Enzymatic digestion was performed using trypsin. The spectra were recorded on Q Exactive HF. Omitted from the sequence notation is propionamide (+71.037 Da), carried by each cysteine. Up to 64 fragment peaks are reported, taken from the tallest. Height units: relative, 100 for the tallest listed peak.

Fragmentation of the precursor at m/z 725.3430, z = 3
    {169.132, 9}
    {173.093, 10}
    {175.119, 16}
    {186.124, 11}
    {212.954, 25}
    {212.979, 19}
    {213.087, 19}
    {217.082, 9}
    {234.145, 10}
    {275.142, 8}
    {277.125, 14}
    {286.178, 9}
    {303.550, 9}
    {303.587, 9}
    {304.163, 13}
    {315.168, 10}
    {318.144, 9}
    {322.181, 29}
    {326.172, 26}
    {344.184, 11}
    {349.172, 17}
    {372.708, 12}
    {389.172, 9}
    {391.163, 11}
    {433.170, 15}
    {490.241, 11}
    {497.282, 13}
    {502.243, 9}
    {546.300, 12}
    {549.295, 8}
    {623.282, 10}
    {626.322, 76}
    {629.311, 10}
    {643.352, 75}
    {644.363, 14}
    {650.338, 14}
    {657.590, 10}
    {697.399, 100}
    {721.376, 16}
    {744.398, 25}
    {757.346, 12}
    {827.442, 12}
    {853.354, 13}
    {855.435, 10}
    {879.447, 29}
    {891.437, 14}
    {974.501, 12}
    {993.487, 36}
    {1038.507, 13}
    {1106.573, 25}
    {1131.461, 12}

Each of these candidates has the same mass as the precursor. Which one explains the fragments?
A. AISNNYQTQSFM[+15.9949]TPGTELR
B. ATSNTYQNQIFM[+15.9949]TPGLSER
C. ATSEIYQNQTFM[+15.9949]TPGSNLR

C fits best. Series b and y, matched ions: 1 for A, 3 for B and 10 for C.

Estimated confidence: very strong, 99%
Peak labels: 175.119 y1 | 546.300 y5 | 643.352 y6 | 322.181 y6^2 | 744.398 y7 | 372.708 y7^2 | 891.437 y8 | 1038.507 y9 | 173.093 b2 | 389.172 b4 | 626.322 y6-17 | 827.442 y8-64 | 974.501 y9-64 | 315.168 internal-SNL